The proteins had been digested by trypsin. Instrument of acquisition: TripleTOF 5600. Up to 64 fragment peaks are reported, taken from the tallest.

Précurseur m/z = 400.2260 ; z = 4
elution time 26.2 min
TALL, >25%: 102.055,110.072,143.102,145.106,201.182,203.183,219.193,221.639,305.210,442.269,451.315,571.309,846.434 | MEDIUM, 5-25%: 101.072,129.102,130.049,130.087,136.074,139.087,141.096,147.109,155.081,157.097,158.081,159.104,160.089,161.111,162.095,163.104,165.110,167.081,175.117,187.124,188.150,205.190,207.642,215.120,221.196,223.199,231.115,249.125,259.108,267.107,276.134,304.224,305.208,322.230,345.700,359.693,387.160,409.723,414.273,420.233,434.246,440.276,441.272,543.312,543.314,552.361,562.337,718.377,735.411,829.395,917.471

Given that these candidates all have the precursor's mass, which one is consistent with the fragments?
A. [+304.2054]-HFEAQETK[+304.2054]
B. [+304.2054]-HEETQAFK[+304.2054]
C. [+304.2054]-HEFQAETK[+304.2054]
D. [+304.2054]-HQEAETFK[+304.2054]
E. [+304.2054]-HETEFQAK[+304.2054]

C, which is [+304.2054]-HEFQAETK[+304.2054]. Matched b and y ions: 7 for A, 4 for B, 9 for C, 3 for D and 4 for E.

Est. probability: 99%
Fragment assignments:
451.315  y1
552.361  y2
442.269  b1
221.639  b1++
571.309  b2
718.377  b3
359.693  b3++
846.434  b4
917.471  b5
735.411  y4-NH3
414.273  a1
543.314  a2
102.055  immonium E
110.072  immonium H
305.210  cleaved tag